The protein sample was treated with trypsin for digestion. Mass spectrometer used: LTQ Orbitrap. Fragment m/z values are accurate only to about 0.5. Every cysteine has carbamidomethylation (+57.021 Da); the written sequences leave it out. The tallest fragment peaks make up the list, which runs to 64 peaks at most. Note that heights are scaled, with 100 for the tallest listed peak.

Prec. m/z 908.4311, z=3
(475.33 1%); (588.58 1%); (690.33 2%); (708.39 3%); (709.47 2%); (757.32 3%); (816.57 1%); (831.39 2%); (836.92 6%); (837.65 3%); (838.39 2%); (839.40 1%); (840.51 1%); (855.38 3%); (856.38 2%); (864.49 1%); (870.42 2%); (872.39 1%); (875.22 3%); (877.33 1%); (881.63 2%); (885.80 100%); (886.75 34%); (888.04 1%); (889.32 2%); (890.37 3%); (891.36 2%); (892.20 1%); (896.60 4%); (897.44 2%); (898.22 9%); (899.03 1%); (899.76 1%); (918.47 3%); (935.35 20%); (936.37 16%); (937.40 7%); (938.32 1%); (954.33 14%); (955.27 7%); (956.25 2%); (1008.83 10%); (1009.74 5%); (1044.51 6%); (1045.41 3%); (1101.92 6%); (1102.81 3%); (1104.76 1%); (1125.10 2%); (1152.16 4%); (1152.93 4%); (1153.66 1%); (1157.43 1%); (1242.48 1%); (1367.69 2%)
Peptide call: DTGM(+15.99)TDAFVPCGGRPESIDLISVNR
Estimated probability: 99%
Molecular formula: C113H183N33O41S2; Mass error: +0.9 ppm; Share of listed intensity explained: 54%; Bonds covered: 7 of 24; Protein match: NAD-specific glutamate dehydrogenase (LEL_02317, A0A168I6L0); Position in protein: 827-851; Measured neutral mass: 2722.271 Da
What each peak is: y16++ = 885.80; y17++ = 935.35; y18++ = 1008.83; y20++ = 1101.92; y21++ = 1152.16; y24+++ = 870.42; b7+ = 708.39; b8+ = 855.38; b17++ = 898.22; b9+ or b18++ = 954.33; b7+ iso1 = 709.47; b8+ iso1 = 856.38